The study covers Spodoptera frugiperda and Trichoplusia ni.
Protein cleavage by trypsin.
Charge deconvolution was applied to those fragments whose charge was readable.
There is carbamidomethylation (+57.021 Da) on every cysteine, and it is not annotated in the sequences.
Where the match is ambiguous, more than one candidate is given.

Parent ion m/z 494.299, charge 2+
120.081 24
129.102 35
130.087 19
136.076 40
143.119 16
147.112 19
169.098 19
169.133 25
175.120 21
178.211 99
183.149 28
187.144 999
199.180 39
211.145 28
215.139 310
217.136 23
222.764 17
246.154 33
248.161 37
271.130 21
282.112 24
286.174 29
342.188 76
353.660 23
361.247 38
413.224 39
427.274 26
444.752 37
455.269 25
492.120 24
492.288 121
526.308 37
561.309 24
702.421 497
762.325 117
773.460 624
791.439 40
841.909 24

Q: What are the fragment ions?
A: 147.11 -> y1 +K, 248.16 -> y2 +T, 361.25 -> y3 +L, 492.29 -> y4 +M, 702.42 -> y6 +PI, 773.46 -> y7 +A, 215.14 -> b2 +TI, 286.17 -> b3 +A, 129.10 -> y1-H2O, 130.09 -> y1-NH3, 187.14 -> a2, 169.10 -> int. AP, 183.15 -> int. PI-CO, 211.15 -> int. PI, 342.19 -> int. PIM, 413.22 -> int. APIM, 455.27 -> int. PIML

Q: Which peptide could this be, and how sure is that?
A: TIAPIMLTK
Confidence in the match: almost certain

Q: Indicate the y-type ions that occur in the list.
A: y1, y2, y3, y4, y6 and y7.

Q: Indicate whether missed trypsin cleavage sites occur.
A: No, none.